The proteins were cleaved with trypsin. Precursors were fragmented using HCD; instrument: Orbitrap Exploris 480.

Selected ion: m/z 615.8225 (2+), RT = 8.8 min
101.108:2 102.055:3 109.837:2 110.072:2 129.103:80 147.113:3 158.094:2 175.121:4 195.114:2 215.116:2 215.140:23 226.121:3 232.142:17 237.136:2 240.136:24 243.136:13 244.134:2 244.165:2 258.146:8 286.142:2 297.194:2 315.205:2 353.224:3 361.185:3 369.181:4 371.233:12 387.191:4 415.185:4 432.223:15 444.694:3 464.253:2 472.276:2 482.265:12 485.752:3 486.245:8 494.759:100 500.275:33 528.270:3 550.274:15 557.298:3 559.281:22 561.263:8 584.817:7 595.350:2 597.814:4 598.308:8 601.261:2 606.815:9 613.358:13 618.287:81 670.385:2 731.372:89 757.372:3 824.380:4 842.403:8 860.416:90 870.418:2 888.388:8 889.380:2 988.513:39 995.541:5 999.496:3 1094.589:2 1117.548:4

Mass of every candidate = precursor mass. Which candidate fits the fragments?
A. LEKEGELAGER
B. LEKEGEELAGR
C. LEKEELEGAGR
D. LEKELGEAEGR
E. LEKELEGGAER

D: LEKELGEAEGR. b and y ions matched to peaks: 13 for A, 13 for B, 12 for C, 18 for D and 13 for E.

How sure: confident
Ions assigned: 175.12 -> y(1), 232.14 -> y(2), 361.19 -> y(3), 432.22 -> y(4), 561.26 -> y(5), 618.29 -> y(6), 731.37 -> y(7), 860.42 -> y(8), 988.51 -> y(9), 494.76 -> y(9)++, 1117.55 -> y(10), 559.28 -> y(10)++, 243.14 -> b(2), 371.23 -> b(3), 500.28 -> b(4), 613.36 -> b(5), 670.39 -> b(6), 999.50 -> b(9), 158.09 -> y(1)-NH3, 215.12 -> y(2)-NH3, 601.26 -> y(6)-NH3, 842.40 -> y(8)-H2O, 485.75 -> y(9)-H2O++, 486.25 -> y(9)-NH3++, 550.27 -> y(10)-H2O++, 353.22 -> b(3)-H2O, 482.27 -> b(4)-H2O, 595.35 -> b(5)-H2O, 215.14 -> a(2), 472.28 -> a(4), 606.82 -> parent-H2O++, 240.14 -> internal-EK-H2O, 258.15 -> internal-EK, 369.18 -> internal-EKE-H2O, 387.19 -> internal-EKE, 101.11 -> imm(K), 102.06 -> imm(E)